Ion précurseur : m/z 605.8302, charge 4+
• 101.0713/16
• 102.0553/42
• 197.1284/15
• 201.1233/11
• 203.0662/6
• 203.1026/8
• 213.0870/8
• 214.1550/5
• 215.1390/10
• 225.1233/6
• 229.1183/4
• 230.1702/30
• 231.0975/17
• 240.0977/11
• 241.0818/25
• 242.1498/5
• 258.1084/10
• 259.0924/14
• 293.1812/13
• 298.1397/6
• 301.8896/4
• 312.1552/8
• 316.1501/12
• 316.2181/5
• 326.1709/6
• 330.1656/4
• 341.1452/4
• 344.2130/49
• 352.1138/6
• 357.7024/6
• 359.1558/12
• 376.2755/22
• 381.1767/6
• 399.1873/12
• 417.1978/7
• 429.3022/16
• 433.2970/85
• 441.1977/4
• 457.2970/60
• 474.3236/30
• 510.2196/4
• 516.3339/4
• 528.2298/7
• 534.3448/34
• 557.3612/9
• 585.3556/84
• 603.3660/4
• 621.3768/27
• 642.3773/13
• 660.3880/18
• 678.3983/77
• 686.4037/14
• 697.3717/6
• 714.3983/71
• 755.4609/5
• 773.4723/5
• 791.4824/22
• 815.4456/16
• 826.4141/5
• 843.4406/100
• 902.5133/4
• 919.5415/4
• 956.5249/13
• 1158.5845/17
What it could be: {"(tmt)-NLQEEISDLTEQLGSTGK(tmt)": "almost certain"}
Modifications: a TMT 6/10/11-plex tag on the N-terminus and a TMT 6/10/11-plex tag on K18; Formula: C97[13C]8H176N24[15N]2O38; Calculated monoisotopic mass: 2419.2848 Da; Mass error: +2.8 ppm; From protein: Myosin-7 (Myh7, Q91Z83); Protein positions: 1504-1521
What each peak is:
  843.4406 b5
  433.2970 y2
  585.3556 b3
  678.3983 y5
  714.3983 b4
  457.2970 b2
  344.2130 b1
  102.0553 E immonium
  534.3448 y3
  230.1702 whole tag
  621.3768 y4
  241.0818 internal EE-H2O
  376.2755 y1
  791.4824 y6
  660.3880 y5-H2O
  231.0975 internal TE
  1158.5845 b8
  101.0713 Q immonium
  815.4456 a5
  429.3022 a2
  197.1284 internal LT-H2O
  259.0924 internal EE
  686.4037 a4
  956.5249 b6
  359.1558 internal TEQ
  316.1501 internal ISD
  201.1233 internal IS
  240.0977 internal QE-H2O
  258.1084 internal QE
  215.1390 internal LT
  557.3612 a3
  213.0870 internal TE-H2O
  312.1552 internal EIS-H2O
  203.1026 internal TE-CO
  417.1978 internal SDLT
  203.0662 internal SD
  697.3717 b4-NH3
  298.1397 internal ISD-H2O
  826.4141 b5-NH3
  773.4723 y6-H2O
  214.1550 internal LQ-CO
  242.1498 internal LQ
  316.2181 a1
  919.5415 y7
  229.1183 internal DL
  516.3339 y3-H2O
  330.1656 internal EIS
  341.1452 internal TEQ-H2O
  902.5133 y7-NH3
  603.3660 y4-H2O

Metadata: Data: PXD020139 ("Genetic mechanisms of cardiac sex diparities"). The sample analysed here came from Mus musculus. The sample: material: heart; mixed conditions: sexes and strains or genotypes in one TMT set; fraction: 3. Cleaved with trypsin. The spectra come from Q Exactive HF, and fragmentation was by HCD.